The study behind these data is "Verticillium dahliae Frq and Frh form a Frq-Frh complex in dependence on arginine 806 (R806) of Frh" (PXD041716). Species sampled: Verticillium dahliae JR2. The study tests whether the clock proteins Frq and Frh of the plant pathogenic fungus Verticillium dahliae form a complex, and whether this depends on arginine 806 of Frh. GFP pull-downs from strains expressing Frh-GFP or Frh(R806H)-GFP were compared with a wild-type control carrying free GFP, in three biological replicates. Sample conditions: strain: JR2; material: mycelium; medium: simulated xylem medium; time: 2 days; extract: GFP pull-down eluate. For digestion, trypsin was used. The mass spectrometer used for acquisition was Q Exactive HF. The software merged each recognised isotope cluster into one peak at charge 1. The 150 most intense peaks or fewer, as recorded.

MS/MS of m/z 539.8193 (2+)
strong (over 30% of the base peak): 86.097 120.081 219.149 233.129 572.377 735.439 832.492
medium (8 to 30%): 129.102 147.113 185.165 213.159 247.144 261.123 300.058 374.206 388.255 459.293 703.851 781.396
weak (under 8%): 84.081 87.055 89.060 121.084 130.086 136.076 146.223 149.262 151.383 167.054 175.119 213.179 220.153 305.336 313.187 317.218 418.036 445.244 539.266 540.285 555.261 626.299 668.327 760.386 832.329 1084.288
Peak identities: 147.113 (y1 +K) | 317.218 (y3 +GL) | 388.255 (y4 +A) | 459.293 (y5 +A) | 572.377 (y6 +L) | 735.439 (y7 +Y) | 832.492 (y8 +P) | 247.144 (b2 +FV) | 129.102 (y1-H2O) | 130.086 (y1-NH3) | 219.149 (a2) | 233.129 (PY-CO internal) | 261.123 (PY internal) | 313.187 (LAAG internal) | 374.206 (PYL internal) | 445.244 (PYLA internal) | 84.081 (K-NH3 immonium) | 86.097 (L/I immonium) | 120.081 (F immonium) | 136.076 (Y immonium) | 121.084 (F immonium iso1) | 220.153 (a2 iso1)
Peptide call: FVPYLAAGLK
Reliability: 99%
PTMs: none | Error: +1.6 ppm | Backbone bonds with an ion: 7 of 9 | Protein: Inosine-5'-monophosphate dehydrogenase (BJF96_g4353, A0A444S9X2) | Residues: 481-490 | Neutral mass: 1077.624 Da